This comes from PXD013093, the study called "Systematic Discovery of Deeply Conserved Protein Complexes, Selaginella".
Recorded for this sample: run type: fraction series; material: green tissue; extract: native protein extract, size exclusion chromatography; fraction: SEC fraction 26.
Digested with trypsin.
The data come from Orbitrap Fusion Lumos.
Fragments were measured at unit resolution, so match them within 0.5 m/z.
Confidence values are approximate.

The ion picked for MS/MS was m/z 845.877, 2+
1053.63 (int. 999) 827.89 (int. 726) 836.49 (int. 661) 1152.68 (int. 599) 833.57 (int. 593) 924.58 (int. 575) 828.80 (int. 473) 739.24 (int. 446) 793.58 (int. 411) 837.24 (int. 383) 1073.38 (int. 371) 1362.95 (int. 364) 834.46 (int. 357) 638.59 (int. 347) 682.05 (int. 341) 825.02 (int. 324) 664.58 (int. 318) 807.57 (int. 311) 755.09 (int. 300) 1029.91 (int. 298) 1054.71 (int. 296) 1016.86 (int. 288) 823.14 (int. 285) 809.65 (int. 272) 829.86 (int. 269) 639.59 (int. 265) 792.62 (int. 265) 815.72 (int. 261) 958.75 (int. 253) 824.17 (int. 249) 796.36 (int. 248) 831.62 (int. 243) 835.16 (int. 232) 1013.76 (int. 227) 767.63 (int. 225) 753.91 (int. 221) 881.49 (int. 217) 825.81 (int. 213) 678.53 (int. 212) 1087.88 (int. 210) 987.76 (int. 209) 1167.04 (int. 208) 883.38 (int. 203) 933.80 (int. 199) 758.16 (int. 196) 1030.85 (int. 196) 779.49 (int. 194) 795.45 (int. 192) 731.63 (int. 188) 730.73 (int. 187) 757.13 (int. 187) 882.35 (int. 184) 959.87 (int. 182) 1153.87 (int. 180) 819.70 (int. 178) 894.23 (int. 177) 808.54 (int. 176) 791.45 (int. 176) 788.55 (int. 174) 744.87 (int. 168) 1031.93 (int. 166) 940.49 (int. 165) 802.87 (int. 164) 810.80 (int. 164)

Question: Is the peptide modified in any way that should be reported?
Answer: No, nothing to report.

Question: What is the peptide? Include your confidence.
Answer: VDNPIVEMDGDEMAR (0.99)

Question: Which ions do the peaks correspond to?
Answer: 1053.63 [y9], 1152.68 [y10], 924.58 [y8], 739.24 [y13++], 793.58 [y7], 1362.95 [y12], 638.59 [b6], 682.05 [y12++], 1054.71 [y9 13C], 1013.76 [b9], 767.63 [b7], 678.53 [y6], 1153.87 [y10 13C]

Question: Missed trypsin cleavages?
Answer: Missed cleavages: none.

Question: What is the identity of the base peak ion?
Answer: Identity of m/z 1053.63: y9 - the last 9 residues (EMDGDEMAR), charge 1+.

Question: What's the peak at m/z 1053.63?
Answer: Ion: y9. m/z: 1053.63. Corresponds to the last 9 residues (EMDGDEMAR), charge 1+.

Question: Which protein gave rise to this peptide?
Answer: Isocitrate dehydrogenase [NADP] (SELMODRAFT_129507, D8T0X0), residues 8 to 22 (not unique: other genes encoding it, 1).